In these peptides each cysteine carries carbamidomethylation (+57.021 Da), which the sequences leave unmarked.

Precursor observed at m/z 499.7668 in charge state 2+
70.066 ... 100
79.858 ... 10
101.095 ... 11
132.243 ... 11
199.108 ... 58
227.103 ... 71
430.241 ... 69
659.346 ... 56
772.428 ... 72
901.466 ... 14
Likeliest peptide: PELTQPTGR - 99%
Modified residues: none
Chemical formula: C42H71N13O15
Precursor error: -0.2 ppm
Matched intensity: 93%
Bonds covered: 4 of 8
Neutral mass: 997.519 Da
Stretches of unproven order: T4-Q5, P6-R9
Peaks accounted for: 430.24 = y4 | 659.35 = y6 | 772.43 = y7 | 901.47 = y8 | 227.10 = b2 | 199.11 = a2 | 70.07 = imm P

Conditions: Biological source: Microbacterium sp. Recorded for this sample: strain: Viu2A. Digestion: trypsin. The peptides were measured on Q Exactive HF.